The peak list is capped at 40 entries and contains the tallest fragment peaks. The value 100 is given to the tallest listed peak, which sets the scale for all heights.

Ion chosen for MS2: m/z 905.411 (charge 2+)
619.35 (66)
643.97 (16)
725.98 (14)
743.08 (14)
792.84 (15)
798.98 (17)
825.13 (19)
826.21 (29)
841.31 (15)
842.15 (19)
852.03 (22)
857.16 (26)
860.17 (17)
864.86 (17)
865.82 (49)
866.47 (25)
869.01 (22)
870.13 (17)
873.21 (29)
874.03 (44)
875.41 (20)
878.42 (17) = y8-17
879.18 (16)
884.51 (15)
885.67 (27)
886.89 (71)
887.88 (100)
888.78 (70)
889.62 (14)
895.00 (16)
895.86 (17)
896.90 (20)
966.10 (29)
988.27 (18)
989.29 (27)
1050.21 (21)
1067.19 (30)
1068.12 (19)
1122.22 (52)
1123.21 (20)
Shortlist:
- VENDADVTAAEQAGYEK 90%
Modifications: none | Calculated monoisotopic mass: 1808.8065 Da | Intensity explained: 1% | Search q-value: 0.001 | Neutral mass: 1808.807 Da | Residues whose order the peaks leave open: V1-K17

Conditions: Protease used: trypsin. The fragments were produced by CID. Expect fragment mass errors of up to 0.5 m/z.